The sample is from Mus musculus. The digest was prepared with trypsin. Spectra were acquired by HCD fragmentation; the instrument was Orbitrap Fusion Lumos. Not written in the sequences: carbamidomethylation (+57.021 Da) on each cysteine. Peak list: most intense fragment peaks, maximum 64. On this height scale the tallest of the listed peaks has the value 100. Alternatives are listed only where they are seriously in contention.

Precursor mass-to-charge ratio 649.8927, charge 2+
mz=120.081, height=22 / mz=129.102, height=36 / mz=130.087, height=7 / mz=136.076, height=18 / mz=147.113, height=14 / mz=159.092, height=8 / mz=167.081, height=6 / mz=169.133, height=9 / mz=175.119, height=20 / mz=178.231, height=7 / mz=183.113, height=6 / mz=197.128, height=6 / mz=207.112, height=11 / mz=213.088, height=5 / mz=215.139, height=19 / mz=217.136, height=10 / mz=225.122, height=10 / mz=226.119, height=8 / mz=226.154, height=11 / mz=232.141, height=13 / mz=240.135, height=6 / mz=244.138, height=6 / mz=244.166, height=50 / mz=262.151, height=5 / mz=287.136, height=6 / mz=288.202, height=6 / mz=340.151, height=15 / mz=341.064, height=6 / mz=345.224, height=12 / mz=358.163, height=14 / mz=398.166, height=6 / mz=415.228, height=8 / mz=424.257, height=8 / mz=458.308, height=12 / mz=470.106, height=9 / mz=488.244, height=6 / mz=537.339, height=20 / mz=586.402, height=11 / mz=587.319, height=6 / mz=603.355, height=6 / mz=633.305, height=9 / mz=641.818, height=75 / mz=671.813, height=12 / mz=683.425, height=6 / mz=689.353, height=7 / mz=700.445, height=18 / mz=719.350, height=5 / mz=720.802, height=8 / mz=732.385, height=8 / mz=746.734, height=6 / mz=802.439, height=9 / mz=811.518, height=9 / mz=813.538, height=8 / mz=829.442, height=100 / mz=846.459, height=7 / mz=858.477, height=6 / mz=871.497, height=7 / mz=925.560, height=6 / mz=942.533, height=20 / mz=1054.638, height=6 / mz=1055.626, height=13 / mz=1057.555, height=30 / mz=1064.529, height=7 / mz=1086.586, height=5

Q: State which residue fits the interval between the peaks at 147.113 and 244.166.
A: With a residue mass of 97.053, proline (P) matches the gap of 97.053.

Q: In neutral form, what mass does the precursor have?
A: It is 1297.771 Da, since (m/z − 1.00728) × 2 gives that value.

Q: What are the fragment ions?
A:
ion	m/z
y1 +K	147.113
y2 +P	244.166
y7	811.518
y9 +DK	1054.638
b4	488.244
b5 +V	587.319
b7 +EL	829.442
b7^2+	415.228
b8 +L	942.533
b9 +L	1055.626
y1-H2O	129.102
y1-NH3	130.087
y2-H2O	226.154
a2	217.136

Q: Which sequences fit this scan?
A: LMDKVELLLPK, almost certain, 99%

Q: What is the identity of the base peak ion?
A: The signal at m/z 829.442 corresponds to b7, namely the first 7 residues (LMDKVEL), charge 1+.

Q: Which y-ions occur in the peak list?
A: y1, y2, y7 and y9.

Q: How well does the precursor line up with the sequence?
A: Calculated m/z: 649.8912; error: +2.2 ppm.